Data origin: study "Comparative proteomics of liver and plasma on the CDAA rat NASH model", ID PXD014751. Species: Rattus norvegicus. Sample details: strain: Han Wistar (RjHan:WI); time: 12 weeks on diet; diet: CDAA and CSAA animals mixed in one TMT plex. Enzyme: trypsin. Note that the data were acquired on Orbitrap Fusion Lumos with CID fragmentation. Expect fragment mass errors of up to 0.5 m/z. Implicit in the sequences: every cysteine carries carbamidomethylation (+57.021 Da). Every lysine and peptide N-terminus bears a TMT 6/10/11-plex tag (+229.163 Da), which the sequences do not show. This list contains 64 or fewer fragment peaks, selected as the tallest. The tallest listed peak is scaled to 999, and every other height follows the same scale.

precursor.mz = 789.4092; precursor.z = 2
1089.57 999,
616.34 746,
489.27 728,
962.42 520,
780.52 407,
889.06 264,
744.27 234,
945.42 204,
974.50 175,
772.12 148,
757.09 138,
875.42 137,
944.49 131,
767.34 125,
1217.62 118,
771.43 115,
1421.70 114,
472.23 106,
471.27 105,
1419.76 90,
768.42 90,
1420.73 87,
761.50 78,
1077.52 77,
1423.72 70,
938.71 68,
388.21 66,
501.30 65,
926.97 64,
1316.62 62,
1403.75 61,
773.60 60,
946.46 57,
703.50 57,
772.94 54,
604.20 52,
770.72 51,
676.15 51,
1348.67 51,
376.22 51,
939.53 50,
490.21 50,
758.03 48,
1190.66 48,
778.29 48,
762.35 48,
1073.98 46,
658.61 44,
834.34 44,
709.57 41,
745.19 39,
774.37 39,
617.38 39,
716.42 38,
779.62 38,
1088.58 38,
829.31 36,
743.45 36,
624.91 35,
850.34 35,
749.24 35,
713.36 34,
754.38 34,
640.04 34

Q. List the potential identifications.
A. GTLDQMVDQVSR, 99%

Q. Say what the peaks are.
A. 388.21 (b2), 471.27 (y4-H2O), 472.23 (y4-NH3), 489.27 (y4), 490.21 (y4 M+1), 501.30 (b3), 604.20 (y5), 616.34 (b4), 617.38 (b4 M+1), 703.50 (y6), 716.42 (a5), 744.27 (b5), 745.19 (b5 M+1), 780.52 (precursor-H2O(2+)), 834.34 (y7), 875.42 (b6), 944.49 (y8-H2O), 945.42 (y8-NH3), 946.46 (y8-NH3 M+1), 962.42 (y8), 974.50 (b7), 1077.52 (y9), 1089.57 (b8), 1190.66 (y10), 1217.62 (b9), 1316.62 (b10), 1403.75 (b11)

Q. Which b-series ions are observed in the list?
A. b2, b3, b4, b5, b6, b7, b8, b9, b10 and b11.